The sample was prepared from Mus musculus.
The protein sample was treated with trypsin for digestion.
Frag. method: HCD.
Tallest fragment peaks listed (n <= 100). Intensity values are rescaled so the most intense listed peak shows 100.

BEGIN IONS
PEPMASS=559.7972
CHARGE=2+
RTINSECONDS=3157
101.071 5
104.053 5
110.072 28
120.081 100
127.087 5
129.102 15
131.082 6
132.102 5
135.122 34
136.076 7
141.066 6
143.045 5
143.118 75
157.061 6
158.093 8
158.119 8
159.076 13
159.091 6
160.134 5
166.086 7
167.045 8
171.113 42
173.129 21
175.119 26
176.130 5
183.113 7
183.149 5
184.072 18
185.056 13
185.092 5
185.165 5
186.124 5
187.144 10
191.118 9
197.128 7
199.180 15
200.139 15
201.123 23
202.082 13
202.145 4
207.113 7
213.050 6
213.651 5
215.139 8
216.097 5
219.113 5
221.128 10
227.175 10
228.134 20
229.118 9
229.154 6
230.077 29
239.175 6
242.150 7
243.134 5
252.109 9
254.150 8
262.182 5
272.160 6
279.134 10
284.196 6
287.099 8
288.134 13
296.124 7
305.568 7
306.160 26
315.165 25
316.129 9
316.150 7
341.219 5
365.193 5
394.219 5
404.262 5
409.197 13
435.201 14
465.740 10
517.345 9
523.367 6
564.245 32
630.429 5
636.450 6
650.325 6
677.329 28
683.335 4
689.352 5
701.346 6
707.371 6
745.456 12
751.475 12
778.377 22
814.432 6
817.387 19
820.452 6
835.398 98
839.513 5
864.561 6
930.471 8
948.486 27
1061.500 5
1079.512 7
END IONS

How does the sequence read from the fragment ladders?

Charge 2+ and m/z 559.7972 put the neutral mass of the precursor at 1117.580 Da.

For the y series, read from the C-terminus and start from water plus a proton (19.018):
y1 175.119: +156.101 = R
y2 306.160: +131.041 = M
y3 435.201: +129.041 = E
y4 564.245: +129.044 = E
y5 677.329: +113.084 = L/I
y6 778.377: +101.048 = T
y7 835.398: +57.021 = G
y8 948.486: +113.088 = L/I
End of the y ladder to MH+: 170.10 = possibly A + V, or G + L/I (order not shown)

The b ladder begins at 1.007 (a proton) and is read from the N-terminus:
b2 171.113: +170.106 = possibly A + V, or G + L/I (order not shown)
b3 284.196: +113.083 = L/I
b4 341.219: +57.023 = G

So far the sequence reads <170.106>LGTLEEMR, with masses in place of the unread parts. Mass does not tell L from I, so L stands for either.

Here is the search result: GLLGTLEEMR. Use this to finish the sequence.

The gap of 170.106 is GL, calculated 170.106.
The peptide's calculated mass is 1117.580 Da.

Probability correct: 0.99
Assigned peaks:
imm(M): 104.053
a2: 143.118
y1-NH3: 158.093
b2: 171.113
y1: 175.119
int LGT-H2O: 254.150
int LGT: 272.160
b3: 284.196
y2: 306.160
b4: 341.219
y7-H2O++: 409.197
y3: 435.201
y8-H2O++: 465.740
y4: 564.245
y5: 677.329
y6: 778.377
y7-H2O: 817.387
y7: 835.398
y8-H2O: 930.471
y8: 948.486